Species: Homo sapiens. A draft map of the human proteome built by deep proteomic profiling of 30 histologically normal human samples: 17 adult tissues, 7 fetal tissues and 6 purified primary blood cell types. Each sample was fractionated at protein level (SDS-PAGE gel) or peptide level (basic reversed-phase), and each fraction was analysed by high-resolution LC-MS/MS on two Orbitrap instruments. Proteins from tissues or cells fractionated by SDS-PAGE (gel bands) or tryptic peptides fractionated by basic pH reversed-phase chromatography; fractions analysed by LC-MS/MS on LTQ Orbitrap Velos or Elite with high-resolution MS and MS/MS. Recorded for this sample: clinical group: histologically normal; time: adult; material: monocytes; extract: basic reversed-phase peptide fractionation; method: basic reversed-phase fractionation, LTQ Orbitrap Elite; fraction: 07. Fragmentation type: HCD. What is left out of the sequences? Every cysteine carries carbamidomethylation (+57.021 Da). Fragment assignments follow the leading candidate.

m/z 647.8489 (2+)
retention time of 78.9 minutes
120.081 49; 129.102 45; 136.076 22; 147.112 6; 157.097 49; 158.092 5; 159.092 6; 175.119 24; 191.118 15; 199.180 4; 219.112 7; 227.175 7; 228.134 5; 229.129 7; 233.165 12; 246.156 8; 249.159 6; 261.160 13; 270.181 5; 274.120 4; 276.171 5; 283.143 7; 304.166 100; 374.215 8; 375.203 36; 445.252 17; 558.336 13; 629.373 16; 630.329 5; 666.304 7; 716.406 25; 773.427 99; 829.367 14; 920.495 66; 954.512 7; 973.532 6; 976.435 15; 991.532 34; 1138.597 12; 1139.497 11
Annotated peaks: 120.081 is F immonium | 129.102 is a1 | 157.097 is b1 | 158.092 is y1-17 | 175.119 is y1 | 191.118 is internal FA-28 | 219.112 is internal FA | 229.129 is y2-17 | 246.156 is y2 | 276.171 is a2 | 304.166 is b2 | 374.215 is y3 | 375.203 is b3 | 445.252 is y4 | 558.336 is y5 | 629.373 is y6 | 716.406 is y7 | 773.427 is y8 | 920.495 is y9 | 991.532 is y10 | 1138.597 is y11
Hits:
* [+43.0058]-LFAFGSALAQAR (99%)
Theoretical neutral mass: 1293.6830 Da
Precursor mass error: +0.2 ppm
Matched intensity: 80%
Backbone bonds with an ion: 11 of 11
Source protein: Large ribosomal subunit protein mL37 (MRPL37, Q9BZE1)
Protein's organism: Homo sapiens
Precursor neutral mass: 1293.683 Da